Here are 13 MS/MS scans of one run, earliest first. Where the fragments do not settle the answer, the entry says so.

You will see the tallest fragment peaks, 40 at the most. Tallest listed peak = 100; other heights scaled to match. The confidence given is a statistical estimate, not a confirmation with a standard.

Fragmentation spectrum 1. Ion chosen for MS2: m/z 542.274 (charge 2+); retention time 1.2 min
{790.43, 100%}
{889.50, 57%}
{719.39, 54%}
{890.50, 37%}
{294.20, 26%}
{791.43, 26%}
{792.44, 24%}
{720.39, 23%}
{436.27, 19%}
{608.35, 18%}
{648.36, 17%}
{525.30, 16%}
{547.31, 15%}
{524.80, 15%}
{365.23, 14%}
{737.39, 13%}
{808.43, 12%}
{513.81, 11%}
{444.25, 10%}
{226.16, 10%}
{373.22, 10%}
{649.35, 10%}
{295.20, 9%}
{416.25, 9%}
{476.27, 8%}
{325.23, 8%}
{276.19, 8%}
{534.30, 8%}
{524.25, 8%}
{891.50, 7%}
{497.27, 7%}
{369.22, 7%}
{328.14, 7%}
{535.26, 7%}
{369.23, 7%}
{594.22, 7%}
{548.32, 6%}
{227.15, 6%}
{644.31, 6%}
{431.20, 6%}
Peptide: GHVAATAEAEK - 99%
Source protein: Protoplast secreted protein 2 (PST2, Q12335)
Residues: 13-23
Measured neutral mass: 1082.533 Da
Peaks accounted for: b3+ (294.20); b4+ (365.23); b8++ (369.22); b5+ (436.27); y4+ (476.27); y10++ (513.81); y5+ (547.31); y5+ M+1 (548.32); b7+ (608.35); y6+ (648.36); y7+ (719.39); y7+ M+1 (720.39); b8+ (737.39); y8+ (790.43); y8+ M+1 (791.43); b9+ (808.43); y9+ (889.50); y9+ M+1 (890.50)

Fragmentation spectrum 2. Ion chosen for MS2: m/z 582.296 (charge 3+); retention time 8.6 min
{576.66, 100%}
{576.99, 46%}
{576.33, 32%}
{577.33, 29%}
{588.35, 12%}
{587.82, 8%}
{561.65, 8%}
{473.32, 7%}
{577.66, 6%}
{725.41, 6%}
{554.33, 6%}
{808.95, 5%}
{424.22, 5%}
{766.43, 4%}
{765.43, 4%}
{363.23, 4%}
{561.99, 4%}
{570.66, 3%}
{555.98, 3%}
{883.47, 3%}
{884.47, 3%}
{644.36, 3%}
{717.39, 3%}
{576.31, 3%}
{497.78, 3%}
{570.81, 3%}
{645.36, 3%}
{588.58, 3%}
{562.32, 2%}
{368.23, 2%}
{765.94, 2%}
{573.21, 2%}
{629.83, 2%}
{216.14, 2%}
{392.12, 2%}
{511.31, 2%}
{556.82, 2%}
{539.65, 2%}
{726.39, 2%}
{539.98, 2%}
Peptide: QSGK[+57.0215]IYQSAHDAINR - 75%
Measured neutral mass: 1743.866 Da
Peaks accounted for: b2+ (216.14); y6++ (363.23); y4+ (473.32); b5-NH3+ (554.33); prec-H2O+++ (576.66); y10++ (587.82); y5+ (588.35); y11++ (644.36); b6-NH3+ (717.39); y6+ (725.41); y6+ M+1 (726.39); y13++ (765.43); y14++ (808.95); y8+ (883.47)

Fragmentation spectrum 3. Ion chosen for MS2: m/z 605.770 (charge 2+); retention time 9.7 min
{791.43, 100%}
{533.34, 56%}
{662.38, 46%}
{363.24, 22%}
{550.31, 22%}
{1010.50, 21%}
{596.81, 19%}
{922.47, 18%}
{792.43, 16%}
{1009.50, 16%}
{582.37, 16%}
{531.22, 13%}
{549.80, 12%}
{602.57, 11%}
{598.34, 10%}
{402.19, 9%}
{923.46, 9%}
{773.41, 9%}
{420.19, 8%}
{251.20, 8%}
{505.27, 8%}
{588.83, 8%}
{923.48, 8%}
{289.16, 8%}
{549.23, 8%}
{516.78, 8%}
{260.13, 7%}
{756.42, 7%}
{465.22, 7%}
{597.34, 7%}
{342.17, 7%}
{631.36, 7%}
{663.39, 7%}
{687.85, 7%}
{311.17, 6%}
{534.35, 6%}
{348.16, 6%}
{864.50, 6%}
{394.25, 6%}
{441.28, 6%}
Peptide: SNSMEEGLSTR - 99%
Source protein: Vacuolar membrane protease (PFF1, P38244)
Residues: 606-616
Measured neutral mass: 1209.525 Da
Peaks accounted for: b3+ (289.16); y3+ (363.24); b4-H2O+ (402.19); b4+ (420.19); y9++ (505.27); b5-H2O+ (531.22); y5+ (533.34); y5+ M+1 (534.35); b5+ (549.23); prec-H2O++ (596.81); y6+ (662.38); y6+ M+1 (663.39); y7-H2O+ (773.41); y7+ (791.43); y7+ M+1 (792.43); y8+ (922.47); y8+ M+1 (923.46); y9+ (1009.50)

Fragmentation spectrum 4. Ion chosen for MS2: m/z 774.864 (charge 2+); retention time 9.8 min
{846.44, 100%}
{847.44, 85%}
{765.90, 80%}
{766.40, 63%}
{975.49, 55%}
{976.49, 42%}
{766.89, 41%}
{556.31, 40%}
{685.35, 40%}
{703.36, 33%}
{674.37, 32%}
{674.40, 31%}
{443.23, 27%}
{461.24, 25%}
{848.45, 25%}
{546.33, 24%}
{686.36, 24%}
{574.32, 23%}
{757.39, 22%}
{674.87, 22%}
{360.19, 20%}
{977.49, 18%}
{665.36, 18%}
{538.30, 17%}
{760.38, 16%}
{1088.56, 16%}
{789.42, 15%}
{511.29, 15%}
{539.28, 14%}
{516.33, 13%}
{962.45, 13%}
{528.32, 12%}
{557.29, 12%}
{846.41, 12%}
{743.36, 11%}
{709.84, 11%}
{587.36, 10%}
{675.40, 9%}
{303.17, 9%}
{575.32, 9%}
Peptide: SNTGTLEGDSANLNR - 99%
Source protein: Autophagy-related protein 21 (ATG21, Q02887)
Residues: 196-210
Measured neutral mass: 1547.713 Da
Peaks accounted for: b3+ (303.17); b4+ (360.19); b5-H2O+ (443.23); b5+ (461.24); y4+ (516.33); a6+ (546.33); b6-H2O+ (556.31); b6+ (574.32); b6+ M+1 (575.32); y5+ (587.36); y13-H2O++ (665.36); y6+ (674.37); b7-H2O+ (685.35); b7+ (703.36); b8-NH3+ (743.36); b8+ (760.38); prec-H2O++ (765.90); y7+ (789.42); y8+ (846.44); b10+ (962.45); y9+ (975.49); y9+ M+1 (976.49); y10+ (1088.56)

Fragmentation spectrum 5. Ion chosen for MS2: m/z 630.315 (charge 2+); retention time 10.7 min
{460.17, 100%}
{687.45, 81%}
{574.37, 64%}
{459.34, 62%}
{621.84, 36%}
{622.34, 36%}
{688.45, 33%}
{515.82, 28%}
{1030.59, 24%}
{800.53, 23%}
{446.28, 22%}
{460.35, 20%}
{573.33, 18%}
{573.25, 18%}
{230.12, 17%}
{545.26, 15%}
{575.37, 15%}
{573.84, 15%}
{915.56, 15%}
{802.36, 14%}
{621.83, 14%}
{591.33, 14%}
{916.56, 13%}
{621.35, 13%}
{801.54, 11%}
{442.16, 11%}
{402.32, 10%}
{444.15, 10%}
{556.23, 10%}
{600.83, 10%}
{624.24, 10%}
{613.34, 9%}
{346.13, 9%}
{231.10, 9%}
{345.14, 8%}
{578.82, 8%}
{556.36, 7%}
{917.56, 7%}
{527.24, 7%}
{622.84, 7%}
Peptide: NDDDIIN[+0.9840]GVRK - 99%
Source protein: Vacuolar protein 8 (VAC8, P39968)
Residues: 505-515
Measured neutral mass: 1258.615 Da
Peaks accounted for: b2+ (230.12); b3+ (345.14); y3+ (402.32); b4-H2O+ (442.16); y4+ (459.34); b4+ (460.17); y9++ (515.82); a5+ (545.26); b5-NH3+ (556.23); b5+ (573.25); y5+ (574.37); y5+ M+1 (575.37); prec-H2O++ (621.35); y6+ (687.45); y6+ M+1 (688.45); y7+ (800.53); y7+ M+1 (801.54); y8+ (915.56); y9+ (1030.59)

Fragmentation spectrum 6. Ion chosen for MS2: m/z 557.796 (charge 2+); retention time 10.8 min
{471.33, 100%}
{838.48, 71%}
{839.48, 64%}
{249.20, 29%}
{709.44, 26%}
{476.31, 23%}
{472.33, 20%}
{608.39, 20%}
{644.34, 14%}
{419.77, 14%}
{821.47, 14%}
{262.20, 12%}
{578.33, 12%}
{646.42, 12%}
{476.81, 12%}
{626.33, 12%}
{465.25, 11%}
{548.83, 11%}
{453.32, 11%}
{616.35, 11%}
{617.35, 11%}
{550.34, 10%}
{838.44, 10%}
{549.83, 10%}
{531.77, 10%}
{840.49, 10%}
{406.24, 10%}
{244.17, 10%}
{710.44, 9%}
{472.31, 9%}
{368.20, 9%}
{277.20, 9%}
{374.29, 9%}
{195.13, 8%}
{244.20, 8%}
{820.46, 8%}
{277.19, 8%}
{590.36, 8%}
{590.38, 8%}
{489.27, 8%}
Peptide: YIETHPLNK - 99%
Source protein: Vacuolar protein sorting/targeting protein VPS10 (PEP1, P32319)
Residues: 128-136
Measured neutral mass: 1113.577 Da
Peaks accounted for: y2-NH3+ (244.17); a2+ (249.20); b2+ (277.20); y3+ (374.29); b3+ (406.24); y7++ (419.77); y4+ (471.33); y4+ M+1 (472.31); b4-H2O+ (489.27); prec-H2O++ (548.83); y5+ (608.39); a5+ (616.35); b5-H2O+ (626.33); b5+ (644.34); y6+ (709.44); y6+ M+1 (710.44); y7-H2O+ (820.46); y7-NH3+ (821.47); y7+ (838.48)

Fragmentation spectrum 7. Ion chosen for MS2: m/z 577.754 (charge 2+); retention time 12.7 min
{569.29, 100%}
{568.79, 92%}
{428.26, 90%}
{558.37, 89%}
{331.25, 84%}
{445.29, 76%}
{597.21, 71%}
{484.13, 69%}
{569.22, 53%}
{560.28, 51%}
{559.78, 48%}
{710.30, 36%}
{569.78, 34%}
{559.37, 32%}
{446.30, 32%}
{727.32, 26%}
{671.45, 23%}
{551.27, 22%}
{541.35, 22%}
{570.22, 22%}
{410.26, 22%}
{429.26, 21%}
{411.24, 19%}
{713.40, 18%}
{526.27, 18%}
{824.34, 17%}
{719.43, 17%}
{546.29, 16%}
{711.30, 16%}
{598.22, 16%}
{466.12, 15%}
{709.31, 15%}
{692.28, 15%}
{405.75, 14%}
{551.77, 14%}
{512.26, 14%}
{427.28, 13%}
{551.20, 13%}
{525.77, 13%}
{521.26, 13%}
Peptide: NDDDIINGVR and an aluminium ion in place of three protons (+23.958 Da), position not fixed by the fragments - 40%
Measured neutral mass: 1153.493 Da
Peaks accounted for: y3+ (331.25); y4-H2O+ (427.28); y4+ (445.29); b4-H2O+ (466.12); b4+ (484.13); y5-NH3+ (541.35); y5+ (558.37); y5+ M+1 (559.37); prec-H2O++ (568.79); b5+ (597.21); b5+ M+1 (598.22); y6+ (671.45); b6-H2O+ (692.28); b6+ (710.30); b6+ M+1 (711.30); b7+ (824.34)

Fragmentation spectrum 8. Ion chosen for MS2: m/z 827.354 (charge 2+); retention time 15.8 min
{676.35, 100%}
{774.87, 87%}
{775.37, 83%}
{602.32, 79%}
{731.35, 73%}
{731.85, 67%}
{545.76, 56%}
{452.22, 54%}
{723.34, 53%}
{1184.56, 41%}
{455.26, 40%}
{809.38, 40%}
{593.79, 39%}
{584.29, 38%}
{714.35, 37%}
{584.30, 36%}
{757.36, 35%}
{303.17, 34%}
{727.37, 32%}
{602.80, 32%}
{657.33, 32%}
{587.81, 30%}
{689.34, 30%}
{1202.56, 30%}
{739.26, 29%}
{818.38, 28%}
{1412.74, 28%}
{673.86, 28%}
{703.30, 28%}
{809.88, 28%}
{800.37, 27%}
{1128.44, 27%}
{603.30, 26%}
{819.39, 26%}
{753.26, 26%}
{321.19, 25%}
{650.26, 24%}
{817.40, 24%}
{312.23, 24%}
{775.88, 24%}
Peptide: KDPNEEFNDIMQSS - 90%
Source protein: Serine/threonine-protein phosphatase PP-Z1 (PPZ1, P26570)
Residues: 335-348
Measured neutral mass: 1652.693 Da
Peaks accounted for: y3-H2O+ (303.17); y3+ (321.19); y4+ (452.22); b4+ (455.26); b5+ (584.29); b12++ (731.35); b13++ (774.87); prec-H2O++ (818.38); b10-H2O+ (1184.56); b10+ (1202.56)

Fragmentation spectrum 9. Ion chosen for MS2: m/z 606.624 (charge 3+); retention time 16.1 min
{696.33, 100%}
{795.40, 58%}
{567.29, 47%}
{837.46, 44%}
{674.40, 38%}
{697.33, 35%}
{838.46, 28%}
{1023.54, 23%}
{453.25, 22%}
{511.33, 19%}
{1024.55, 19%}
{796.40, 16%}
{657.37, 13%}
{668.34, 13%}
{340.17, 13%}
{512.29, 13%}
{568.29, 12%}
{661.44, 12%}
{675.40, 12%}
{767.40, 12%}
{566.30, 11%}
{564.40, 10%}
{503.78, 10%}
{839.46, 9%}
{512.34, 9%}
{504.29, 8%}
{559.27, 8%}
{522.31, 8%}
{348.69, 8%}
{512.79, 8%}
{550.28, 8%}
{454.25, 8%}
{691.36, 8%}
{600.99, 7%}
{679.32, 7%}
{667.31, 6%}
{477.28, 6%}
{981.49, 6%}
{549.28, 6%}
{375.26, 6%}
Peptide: HN[+0.9840]SLNEVWYYNHLK - 90%
Source protein: Ribonuclease T2-like (RNY1, Q02933)
Residues: 244-257
Measured neutral mass: 1816.850 Da
Peaks accounted for: b3+ (340.17); b6++ (348.69); y8+++ (375.26); b4+ (453.25); b4+ M+1 (454.25); y4+ (511.33); b5-H2O+ (549.28); b5-NH3+ (550.28); b5+ (567.29); b5+ M+1 (568.29); prec-H2O+++ (600.99); y5-NH3+ (657.37); a6+ (668.34); y5+ (674.40); y5+ M+1 (675.40); b6-NH3+ (679.32); b6+ (696.33); b6+ M+1 (697.33); b7+ (795.40); b7+ M+1 (796.40); y6+ (837.46); y6+ M+1 (838.46); b8+ (981.49); y7+ (1023.54)

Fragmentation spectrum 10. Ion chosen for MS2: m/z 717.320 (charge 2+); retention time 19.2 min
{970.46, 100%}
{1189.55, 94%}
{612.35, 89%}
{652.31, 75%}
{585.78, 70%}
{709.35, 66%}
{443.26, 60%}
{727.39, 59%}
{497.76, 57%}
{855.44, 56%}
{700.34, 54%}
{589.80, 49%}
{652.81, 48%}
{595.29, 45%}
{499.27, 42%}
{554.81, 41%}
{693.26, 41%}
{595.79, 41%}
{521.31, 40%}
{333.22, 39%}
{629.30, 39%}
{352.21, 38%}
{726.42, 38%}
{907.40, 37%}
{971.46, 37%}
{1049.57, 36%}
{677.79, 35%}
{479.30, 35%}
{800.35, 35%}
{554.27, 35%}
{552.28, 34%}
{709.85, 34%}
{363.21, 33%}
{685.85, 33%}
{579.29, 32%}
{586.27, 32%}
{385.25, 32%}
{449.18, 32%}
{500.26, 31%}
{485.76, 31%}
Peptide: FHVDLNEDMSNL - 99%
Source protein: Coupling of ubiquitin conjugation to ER degradation protein 1 (CUE1, P38428)
Residues: 155-166
Measured neutral mass: 1432.625 Da
Peaks accounted for: y3+ (333.22); b4+ (499.27); y5+ (579.29); b5+ (612.35); b6+ (726.42); b7+ (855.44); b8+ (970.46); b8+ M+1 (971.46)

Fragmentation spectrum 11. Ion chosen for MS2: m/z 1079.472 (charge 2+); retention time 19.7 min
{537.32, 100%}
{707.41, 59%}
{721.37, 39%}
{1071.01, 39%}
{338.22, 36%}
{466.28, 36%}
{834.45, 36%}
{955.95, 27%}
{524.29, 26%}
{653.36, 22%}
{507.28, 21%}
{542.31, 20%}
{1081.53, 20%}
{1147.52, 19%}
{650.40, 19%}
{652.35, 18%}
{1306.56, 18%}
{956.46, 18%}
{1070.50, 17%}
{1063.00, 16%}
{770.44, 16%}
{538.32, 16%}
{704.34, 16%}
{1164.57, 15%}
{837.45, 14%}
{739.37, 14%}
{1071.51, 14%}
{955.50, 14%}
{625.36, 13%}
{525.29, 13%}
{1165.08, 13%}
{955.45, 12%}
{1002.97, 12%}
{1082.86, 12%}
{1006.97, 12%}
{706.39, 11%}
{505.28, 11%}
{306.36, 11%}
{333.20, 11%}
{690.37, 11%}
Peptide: unidentified
Measured neutral mass: 2156.929 Da

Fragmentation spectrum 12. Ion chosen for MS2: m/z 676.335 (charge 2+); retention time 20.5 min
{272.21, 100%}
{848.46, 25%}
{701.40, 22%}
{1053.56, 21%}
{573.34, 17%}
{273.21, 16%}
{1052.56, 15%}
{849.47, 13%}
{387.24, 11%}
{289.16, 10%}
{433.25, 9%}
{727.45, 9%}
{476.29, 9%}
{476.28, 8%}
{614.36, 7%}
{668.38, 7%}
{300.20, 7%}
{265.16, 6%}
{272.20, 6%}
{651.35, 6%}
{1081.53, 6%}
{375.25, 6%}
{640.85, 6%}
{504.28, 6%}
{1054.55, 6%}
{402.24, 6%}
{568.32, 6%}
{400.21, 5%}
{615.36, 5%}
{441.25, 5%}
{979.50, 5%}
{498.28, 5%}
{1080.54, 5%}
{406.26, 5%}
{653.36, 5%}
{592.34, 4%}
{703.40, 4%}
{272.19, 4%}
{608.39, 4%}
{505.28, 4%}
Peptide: AN[+0.9840]LGFFQSVDPR - 95%
Source protein: Protein CCC1 (CCC1, P47818)
Residues: 88-99
Measured neutral mass: 1350.655 Da
Peaks accounted for: y2+ or a3+ (272.21); b3+ (300.20); y3+ (387.24); a5+ (476.29); y8++ (498.28); b5+ (504.28); y5+ (573.34); y11++ (640.85); b6+ (651.35); y6+ (701.40); y7+ (848.46); y7+ M+1 (849.47); y9+ (1052.56); b10+ (1080.54)

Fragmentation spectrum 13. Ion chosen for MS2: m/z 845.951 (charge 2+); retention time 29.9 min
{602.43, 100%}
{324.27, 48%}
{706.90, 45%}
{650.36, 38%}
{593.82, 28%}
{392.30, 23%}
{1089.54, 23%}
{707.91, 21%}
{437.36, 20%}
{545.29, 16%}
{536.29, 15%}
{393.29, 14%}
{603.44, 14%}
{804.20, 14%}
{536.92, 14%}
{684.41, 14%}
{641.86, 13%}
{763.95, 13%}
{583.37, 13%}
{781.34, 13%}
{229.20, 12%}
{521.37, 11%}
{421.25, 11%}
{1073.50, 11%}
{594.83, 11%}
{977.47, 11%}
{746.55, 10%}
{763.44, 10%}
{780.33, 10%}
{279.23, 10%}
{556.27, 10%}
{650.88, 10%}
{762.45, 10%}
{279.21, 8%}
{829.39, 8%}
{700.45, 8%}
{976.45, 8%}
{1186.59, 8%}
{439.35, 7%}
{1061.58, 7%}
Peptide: EYKDDEPVLPILLF - 99%
Source protein: Vacuolar basic amino acid transporter VSB1 (VSB1, P53273)
Residues: 874-887
Measured neutral mass: 1689.887 Da
Peaks accounted for: y2+ (279.23); y3+ (392.30); b3+ (421.25); b7++ (439.35); b4+ (536.29); b9++ (545.29); b10++ (593.82); y5+ (602.43); y5+ M+1 (603.44); b11++ (650.36); b12++ (706.90); b6-H2O+ (762.45); b13++ or b6-NH3+ (763.44); b6+ (780.33); b8+ (976.45); a9+ (1061.58); b9+ (1089.54); b10+ (1186.59)

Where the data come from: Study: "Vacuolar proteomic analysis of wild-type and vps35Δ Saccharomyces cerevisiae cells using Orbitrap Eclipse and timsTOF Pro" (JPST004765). The sample comes from Saccharomyces cerevisiae. Label-free proteomics of vacuoles isolated from wild-type and vps35Δ (retromer-deficient) Saccharomyces cerevisiae BY4741 cells harvested at stationary phase. The aim is to identify retromer cargoes that accumulate on vacuoles when retromer fails and that promote vacuolar membrane curvature linked to lipid droplet degradation. For digestion, trypsin was used. Expect fragment mass errors of up to 0.5 m/z.